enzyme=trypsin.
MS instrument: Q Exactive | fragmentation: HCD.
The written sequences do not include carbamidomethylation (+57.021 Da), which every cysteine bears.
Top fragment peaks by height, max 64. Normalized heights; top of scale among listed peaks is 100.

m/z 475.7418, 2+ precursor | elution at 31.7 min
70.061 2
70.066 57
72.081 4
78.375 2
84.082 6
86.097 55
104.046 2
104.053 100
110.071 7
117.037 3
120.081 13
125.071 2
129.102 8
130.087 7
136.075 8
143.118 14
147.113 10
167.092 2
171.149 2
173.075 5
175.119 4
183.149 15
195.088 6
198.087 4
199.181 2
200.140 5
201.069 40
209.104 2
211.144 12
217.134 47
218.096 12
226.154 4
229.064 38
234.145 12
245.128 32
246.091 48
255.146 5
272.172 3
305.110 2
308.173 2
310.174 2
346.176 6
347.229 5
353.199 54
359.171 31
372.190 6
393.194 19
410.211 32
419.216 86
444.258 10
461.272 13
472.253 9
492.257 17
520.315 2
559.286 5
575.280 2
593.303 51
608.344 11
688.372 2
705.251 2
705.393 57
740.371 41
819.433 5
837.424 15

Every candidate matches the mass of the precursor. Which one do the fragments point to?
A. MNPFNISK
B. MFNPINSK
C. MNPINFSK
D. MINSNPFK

Result: A, MNPFNISK.

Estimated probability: 0.99
What each peak is:
immonium M 104.05
y6 705.39
immonium P 70.07
immonium L/I 86.10
y6 2+ 353.20
b2 246.09
int PF-CO 217.13
b2-NH3 229.06
int PF 245.13
int NPF 359.17
y4 461.27
immonium F 120.08
y2 234.15
a2 218.10
y5 608.34
y1 147.11
int PFNI 472.25
y1-H2O 129.10
y1-NH3 130.09
immonium K-NH3 84.08
int PFNIS 559.29
y3 347.23
y7 819.43
y6-NH3 688.37